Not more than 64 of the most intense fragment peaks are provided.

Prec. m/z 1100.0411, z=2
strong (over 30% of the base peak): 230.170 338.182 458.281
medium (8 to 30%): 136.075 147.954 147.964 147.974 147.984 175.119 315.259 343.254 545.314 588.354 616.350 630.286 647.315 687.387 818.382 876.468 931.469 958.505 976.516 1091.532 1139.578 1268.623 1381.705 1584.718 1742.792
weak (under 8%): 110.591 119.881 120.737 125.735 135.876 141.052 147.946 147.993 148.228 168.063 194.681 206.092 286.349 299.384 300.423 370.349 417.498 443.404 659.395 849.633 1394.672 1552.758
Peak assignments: 338.182 [y2] | 230.170 [intact tag] | 458.281 [b2] | 1091.532 [prec-NH3++] | 647.315 [y5] | 616.350 [b4] | 630.286 [y5-NH3] | 545.314 [b3] | 175.119 [y1] | 687.387 [b5] | 315.259 [a1] | 588.354 [a4] | 931.469 [y8] | 818.382 [y7] | 1268.623 [b10] | 136.075 [immonium Y] | 1381.705 [b11] | 976.516 [b8] | 343.254 [b1] | 958.505 [b8-H2O] | 1139.578 [b9] | 1552.758 [b13] | 659.395 [a5]
Hits:
#1 (tmt)-IDSAATSTYEIGNPPDYR	99%
Modified residues: a TMT 6/10/11-plex tag on the N-terminus; Calculated mass: 2198.0694 Da; Mass error: -0.8 ppm; Bonds covered: 12 of 17; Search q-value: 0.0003; Precursor neutral mass: 2198.068 Da

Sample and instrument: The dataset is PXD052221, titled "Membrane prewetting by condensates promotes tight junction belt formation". The biological material was derived from Canis lupus familiaris. The sample: strain: MDCK-II. Digest: trypsin. The instrument was Orbitrap Fusion Lumos.